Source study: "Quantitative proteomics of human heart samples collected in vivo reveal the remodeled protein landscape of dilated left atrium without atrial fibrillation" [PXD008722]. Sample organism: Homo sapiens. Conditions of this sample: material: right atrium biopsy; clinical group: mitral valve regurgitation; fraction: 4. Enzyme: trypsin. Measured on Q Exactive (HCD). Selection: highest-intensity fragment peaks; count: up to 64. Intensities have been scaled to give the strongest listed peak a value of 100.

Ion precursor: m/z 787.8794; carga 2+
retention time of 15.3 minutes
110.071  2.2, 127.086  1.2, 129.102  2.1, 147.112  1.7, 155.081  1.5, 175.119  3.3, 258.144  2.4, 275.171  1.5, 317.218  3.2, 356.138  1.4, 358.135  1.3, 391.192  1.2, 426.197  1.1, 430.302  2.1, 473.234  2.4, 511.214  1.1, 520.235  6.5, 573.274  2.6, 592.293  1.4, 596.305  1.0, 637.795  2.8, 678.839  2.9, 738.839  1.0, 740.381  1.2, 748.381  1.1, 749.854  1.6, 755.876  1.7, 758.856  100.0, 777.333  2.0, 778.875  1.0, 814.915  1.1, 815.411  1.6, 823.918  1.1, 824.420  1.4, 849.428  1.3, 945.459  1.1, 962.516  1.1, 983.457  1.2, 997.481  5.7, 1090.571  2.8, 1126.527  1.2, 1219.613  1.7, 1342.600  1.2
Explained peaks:
- y1 +K, 147.11
- y2 +Q, 275.17
- y5 +TTD, 592.29
- y7 +GV, 748.38
- y8 +T, 849.43
- y9 +L, 962.52
- y11 +GA, 1090.57
- y12 +E, 1219.61
- y13^2 +H, 678.84
- b3 +M(+15.99)AH, 356.14
- b10, 983.46
- y1-H2O, 129.10
- y2-NH3, 258.14
- y4-H2O, 473.23
- b2-CH4SO, 155.08
- p-CH4SO^2, 755.88
- p-H2O^2, 778.88
- imm H, 110.07
Candidate: M(+15.99)AHEGALTGVTTDQK [0.90]
PTMs: oxidation on M1
Explained intensity: 18%
From protein: Titin (TTN, Q8WZ42)
Location: 1822-1836
Neutral mass: 1573.744 Da
Order not shown by the fragments: M1-A2, G5-A6, G9-V10, T11-D13